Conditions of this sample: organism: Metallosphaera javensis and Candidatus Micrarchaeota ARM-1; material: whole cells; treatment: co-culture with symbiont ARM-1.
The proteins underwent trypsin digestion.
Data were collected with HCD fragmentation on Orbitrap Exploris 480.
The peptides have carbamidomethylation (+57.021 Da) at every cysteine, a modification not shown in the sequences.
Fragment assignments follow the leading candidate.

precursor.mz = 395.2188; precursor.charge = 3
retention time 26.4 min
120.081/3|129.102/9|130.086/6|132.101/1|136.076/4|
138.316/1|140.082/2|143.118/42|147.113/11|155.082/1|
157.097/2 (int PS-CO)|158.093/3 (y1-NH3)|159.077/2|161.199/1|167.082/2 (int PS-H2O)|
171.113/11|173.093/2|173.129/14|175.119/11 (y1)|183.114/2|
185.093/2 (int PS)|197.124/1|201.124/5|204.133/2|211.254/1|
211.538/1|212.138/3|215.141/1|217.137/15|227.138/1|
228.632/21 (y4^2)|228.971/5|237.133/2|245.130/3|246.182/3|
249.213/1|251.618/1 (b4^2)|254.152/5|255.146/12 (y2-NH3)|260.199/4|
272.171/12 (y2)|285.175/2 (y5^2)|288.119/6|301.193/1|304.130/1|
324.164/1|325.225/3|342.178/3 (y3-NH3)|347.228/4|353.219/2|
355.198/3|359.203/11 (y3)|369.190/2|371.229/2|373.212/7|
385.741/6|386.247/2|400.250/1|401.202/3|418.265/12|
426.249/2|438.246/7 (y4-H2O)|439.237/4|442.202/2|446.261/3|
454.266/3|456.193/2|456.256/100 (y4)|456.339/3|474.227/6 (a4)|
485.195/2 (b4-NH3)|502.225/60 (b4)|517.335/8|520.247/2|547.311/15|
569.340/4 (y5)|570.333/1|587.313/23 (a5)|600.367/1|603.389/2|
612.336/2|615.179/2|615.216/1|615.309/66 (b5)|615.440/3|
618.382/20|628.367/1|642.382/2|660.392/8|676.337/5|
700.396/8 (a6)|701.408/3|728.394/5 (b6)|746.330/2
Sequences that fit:
* RSEELLPSPR (confidence 99%)
PTMs: none
Elemental formula: C50H86N16O17
Monoisotopic mass: 1182.6357 Da
Backbone bonds with an ion: 6 of 9
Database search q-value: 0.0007